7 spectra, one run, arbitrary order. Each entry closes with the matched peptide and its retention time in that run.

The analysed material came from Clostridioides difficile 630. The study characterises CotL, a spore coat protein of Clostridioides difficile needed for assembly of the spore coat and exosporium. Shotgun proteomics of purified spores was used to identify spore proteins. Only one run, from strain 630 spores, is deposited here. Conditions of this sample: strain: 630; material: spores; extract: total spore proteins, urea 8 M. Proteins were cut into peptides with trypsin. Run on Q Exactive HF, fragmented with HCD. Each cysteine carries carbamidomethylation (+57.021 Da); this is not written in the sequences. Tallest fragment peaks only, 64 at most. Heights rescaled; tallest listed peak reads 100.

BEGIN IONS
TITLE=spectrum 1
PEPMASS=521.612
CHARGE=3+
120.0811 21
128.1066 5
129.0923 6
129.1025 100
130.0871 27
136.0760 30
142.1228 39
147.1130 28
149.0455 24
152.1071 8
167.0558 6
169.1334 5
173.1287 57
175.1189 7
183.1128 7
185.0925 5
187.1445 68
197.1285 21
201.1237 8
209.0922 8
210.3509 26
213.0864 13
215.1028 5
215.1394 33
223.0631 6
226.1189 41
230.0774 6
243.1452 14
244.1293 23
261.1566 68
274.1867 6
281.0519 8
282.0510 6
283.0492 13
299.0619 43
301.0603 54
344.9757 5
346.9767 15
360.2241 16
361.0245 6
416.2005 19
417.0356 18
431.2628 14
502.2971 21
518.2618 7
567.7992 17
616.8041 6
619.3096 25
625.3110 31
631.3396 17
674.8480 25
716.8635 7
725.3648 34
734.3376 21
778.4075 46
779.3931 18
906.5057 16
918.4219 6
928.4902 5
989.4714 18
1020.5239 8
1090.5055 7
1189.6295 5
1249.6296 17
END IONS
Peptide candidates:
1. ITVDNNKFEAAVNK (99%)
Identified fragments: [(120.0811, "imm. F"), (129.1025, "y1-18"), (130.0871, "y1-17"), (147.1130, "y1"), (173.1287, "int(TV-28)"), (183.1128, "int(TV-18)"), (187.1445, "a2"), (197.1285, "b2-18"), (201.1237, "int(TV)"), (215.1028, "int(VD)"), (215.1394, "b2"), (230.0774, "int(DN)"), (243.1452, "y2-18"), (244.1293, "y2-17"), (261.1566, "y2"), (360.2241, "y3"), (431.2628, "y4"), (502.2971, "y5"), (567.7992, "y10^2"), (616.8041, "y11-17^2"), (625.3110, "y11^2"), (631.3396, "y6"), (674.8480, "y12^2"), (716.8635, "y13-17^2"), (725.3648, "y13^2"), (778.4075, "y7"), (906.5057, "y8"), (1249.6296, "y11")]
tR = 39.9 min

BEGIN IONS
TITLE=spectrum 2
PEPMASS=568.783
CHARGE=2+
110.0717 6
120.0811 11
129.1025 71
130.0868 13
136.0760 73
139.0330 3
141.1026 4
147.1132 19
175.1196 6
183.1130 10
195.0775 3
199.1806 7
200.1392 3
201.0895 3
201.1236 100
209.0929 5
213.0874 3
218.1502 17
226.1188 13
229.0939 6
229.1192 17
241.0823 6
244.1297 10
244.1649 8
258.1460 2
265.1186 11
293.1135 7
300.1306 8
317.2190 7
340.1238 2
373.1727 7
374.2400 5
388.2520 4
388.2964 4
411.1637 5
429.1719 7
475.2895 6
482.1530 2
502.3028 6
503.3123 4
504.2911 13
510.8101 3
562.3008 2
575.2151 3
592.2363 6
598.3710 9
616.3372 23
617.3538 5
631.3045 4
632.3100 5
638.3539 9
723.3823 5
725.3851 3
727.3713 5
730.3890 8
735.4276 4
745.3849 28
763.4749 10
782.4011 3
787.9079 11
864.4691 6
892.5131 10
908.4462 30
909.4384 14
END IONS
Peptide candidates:
1. DLYENNAVAK (99%)
Identified fragments: [(129.1025, "y1-18"), (130.0868, "y1-17"), (136.0760, "imm. Y"), (147.1132, "y1"), (200.1392, "y2-18"), (201.1236, "a2"), (218.1502, "y2"), (229.0939, "int(NN)"), (229.1192, "b2"), (265.1186, "int(YE-28)"), (293.1135, "int(YE)"), (300.1306, "int(NNA)"), (317.2190, "y3"), (388.2520, "y4"), (429.1719, "int(ENNA)"), (502.3028, "y5"), (616.3372, "y6"), (727.3713, "y7-18"), (745.3849, "y7"), (908.4462, "y8")]
tR = 31.6 min

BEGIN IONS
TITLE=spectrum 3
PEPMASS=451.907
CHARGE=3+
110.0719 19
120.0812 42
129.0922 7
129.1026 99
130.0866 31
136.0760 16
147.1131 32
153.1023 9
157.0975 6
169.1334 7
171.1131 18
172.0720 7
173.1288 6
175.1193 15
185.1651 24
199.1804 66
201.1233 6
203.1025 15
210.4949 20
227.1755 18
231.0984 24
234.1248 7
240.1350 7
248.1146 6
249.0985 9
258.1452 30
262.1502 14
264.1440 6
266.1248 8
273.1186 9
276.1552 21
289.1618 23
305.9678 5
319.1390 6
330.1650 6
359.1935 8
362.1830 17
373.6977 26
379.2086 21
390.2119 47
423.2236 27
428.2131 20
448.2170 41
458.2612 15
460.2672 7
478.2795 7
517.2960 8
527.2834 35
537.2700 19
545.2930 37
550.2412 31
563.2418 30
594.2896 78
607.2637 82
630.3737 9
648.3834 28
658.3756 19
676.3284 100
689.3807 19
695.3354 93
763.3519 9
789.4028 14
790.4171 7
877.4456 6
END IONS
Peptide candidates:
1. QHLVIGVGCTGGR (99%)
Identified fragments: [(110.0719, "imm. H"), (175.1193, "y1"), (248.1146, "b2-18"), (249.0985, "b2-17"), (266.1248, "b2"), (289.1618, "y3"), (362.1830, "b3-17"), (379.2086, "b3"), (390.2119, "y4"), (460.2672, "b4-18"), (478.2795, "b4"), (550.2412, "y5"), (607.2637, "y6"), (630.3737, "b6-18"), (648.3834, "b6"), (763.3519, "y8")]
tR = 37.6 min

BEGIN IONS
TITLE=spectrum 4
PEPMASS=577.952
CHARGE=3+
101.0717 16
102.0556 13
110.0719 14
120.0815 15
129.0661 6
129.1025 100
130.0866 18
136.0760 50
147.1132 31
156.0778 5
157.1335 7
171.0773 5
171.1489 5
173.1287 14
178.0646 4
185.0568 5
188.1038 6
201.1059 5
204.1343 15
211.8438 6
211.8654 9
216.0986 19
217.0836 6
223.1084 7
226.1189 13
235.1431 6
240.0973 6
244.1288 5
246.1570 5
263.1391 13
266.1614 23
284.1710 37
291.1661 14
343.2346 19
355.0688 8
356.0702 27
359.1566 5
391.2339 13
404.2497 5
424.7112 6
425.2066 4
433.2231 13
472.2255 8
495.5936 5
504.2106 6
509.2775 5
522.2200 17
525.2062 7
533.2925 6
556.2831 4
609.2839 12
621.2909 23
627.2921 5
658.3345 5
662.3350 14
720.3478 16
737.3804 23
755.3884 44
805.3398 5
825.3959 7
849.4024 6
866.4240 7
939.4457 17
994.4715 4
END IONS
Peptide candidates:
1. DDKYVVEQPMKDHK (99%)
Identified fragments: [(101.0717, "imm. Q"), (102.0556, "imm. E"), (110.0719, "imm. H"), (129.1025, "y1-18"), (130.0866, "y1-17"), (136.0760, "imm. Y"), (147.1132, "y1"), (171.0773, "b3-18^2"), (226.1189, "int(QP)"), (235.1431, "int(YV-28)"), (244.1288, "int(DK)"), (263.1391, "int(YV)"), (266.1614, "y2-18"), (284.1710, "y2"), (359.1566, "b3"), (391.2339, "int(KYV)"), (425.2066, "b7^2"), (433.2231, "y7-18^2"), (472.2255, "int(PMKD)"), (504.2106, "b4-18"), (522.2200, "b4"), (556.2831, "y9^2"), (609.2839, "int(PMKDH)"), (621.2909, "b5"), (658.3345, "y5"), (737.3804, "y6-18"), (755.3884, "y6"), (849.4024, "b7"), (866.4240, "y7-17"), (994.4715, "y8-18")]
tR = 24.2 min

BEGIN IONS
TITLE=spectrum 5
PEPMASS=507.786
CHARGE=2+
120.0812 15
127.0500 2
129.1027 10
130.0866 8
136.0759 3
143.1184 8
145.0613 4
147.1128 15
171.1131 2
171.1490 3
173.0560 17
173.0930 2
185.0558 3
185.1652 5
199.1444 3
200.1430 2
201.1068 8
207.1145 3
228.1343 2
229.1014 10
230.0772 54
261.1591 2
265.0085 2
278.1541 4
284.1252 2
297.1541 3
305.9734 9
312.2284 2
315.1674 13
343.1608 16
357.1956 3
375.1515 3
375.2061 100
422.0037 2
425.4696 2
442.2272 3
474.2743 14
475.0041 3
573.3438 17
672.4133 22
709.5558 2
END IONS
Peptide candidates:
1. DGGLVVVPMK (99%)
Identified fragments: [(129.1027, "y1-18"), (130.0866, "y1-17"), (143.1184, "int(GL-28)"), (145.0613, "a2"), (147.1128, "y1"), (171.1131, "int(GL)"), (171.1490, "int(VV-28)"), (173.0560, "b2"), (199.1444, "int(VV)"), (201.1068, "int(PM-28)"), (228.1343, "int(GGL)"), (229.1014, "int(PM)"), (230.0772, "b3"), (278.1541, "y2"), (312.2284, "int(LVV)"), (315.1674, "a4"), (343.1608, "b4"), (357.1956, "y3-18"), (375.2061, "y3"), (442.2272, "b5"), (474.2743, "y4"), (573.3438, "y5"), (672.4133, "y6")]
tR = 64.9 min

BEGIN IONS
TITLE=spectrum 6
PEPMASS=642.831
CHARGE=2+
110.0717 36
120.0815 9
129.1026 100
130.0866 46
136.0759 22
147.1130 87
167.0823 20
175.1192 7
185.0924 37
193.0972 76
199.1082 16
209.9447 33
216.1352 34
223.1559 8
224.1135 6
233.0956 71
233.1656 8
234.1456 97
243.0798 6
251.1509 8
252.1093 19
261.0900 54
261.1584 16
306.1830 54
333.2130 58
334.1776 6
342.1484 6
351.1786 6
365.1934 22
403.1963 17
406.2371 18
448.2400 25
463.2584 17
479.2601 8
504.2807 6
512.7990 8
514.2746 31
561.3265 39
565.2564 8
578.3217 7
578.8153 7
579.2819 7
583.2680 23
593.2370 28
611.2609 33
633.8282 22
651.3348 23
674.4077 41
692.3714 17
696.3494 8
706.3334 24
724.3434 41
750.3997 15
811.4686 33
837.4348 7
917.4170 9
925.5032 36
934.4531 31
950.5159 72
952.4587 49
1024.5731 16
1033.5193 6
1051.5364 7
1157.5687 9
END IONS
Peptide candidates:
1. EMVNHIIDVSK (90%)
Identified fragments: [(110.0717, "imm. H"), (129.1026, "y1-18"), (130.0866, "y1-17"), (147.1130, "y1"), (216.1352, "y2-18"), (223.1559, "int(HI-28)"), (224.1135, "int(NH-28)"), (233.0956, "a2"), (234.1456, "y2"), (243.0798, "b2-18"), (251.1509, "int(HI)"), (252.1093, "int(NH)"), (261.0900, "b2"), (333.2130, "y3"), (342.1484, "b3-18"), (351.1786, "int(VNH)"), (365.1934, "int(NHI)"), (406.2371, "y7^2"), (448.2400, "y4"), (463.2584, "y8^2"), (479.2601, "int(HIID)"), (504.2807, "y9-17^2"), (512.7990, "y9^2"), (561.3265, "y5"), (578.3217, "y10^2"), (583.2680, "a5"), (611.2609, "b5"), (633.8282, "parent-18^2"), (674.4077, "y6"), (696.3494, "a6"), (706.3334, "b6-18"), (724.3434, "b6"), (811.4686, "y7"), (837.4348, "b7"), (925.5032, "y8"), (934.4531, "b8-18"), (952.4587, "b8"), (1024.5731, "y9"), (1033.5193, "b9-18"), (1051.5364, "b9")]
tR = 44.1 min

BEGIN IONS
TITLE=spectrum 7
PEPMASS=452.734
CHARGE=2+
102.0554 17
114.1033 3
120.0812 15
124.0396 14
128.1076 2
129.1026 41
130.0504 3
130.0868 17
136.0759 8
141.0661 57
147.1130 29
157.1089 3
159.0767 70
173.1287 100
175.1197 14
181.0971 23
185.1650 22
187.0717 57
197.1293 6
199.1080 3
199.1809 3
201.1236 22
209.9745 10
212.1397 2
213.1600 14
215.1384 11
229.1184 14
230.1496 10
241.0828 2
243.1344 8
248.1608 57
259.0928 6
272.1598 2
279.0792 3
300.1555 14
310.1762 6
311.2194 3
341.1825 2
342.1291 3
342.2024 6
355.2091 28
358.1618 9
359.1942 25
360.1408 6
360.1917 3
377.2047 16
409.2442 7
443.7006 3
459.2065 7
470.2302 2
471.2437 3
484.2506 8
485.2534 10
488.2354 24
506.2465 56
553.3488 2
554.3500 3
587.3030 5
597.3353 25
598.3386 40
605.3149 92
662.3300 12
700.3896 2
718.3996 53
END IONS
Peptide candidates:
1. GEIVEETK (99%)
Identified fragments: [(102.0554, "imm. E"), (129.1026, "y1-18"), (130.0868, "y1-17"), (147.1130, "y1"), (159.0767, "a2"), (185.1650, "int(IV-28)"), (187.0717, "b2"), (201.1236, "int(VE-28)"), (213.1600, "int(IV)"), (215.1384, "int(EI-28)"), (229.1184, "int(VE)"), (230.1496, "y2-18"), (241.0828, "int(EE-18)"), (243.1344, "int(EI)"), (248.1608, "y2"), (259.0928, "int(EE)"), (272.1598, "a3"), (300.1555, "b3"), (342.1291, "int(EET-18)"), (342.2024, "int(EIV)"), (358.1618, "int(VEE)"), (359.1942, "y3-18"), (360.1408, "int(EET)"), (377.2047, "y3"), (459.2065, "int(VEET)"), (471.2437, "int(EIVE)"), (488.2354, "y4-18"), (506.2465, "y4"), (587.3030, "y5-18"), (605.3149, "y5"), (700.3896, "y6-18"), (718.3996, "y6")]
tR = 19.9 min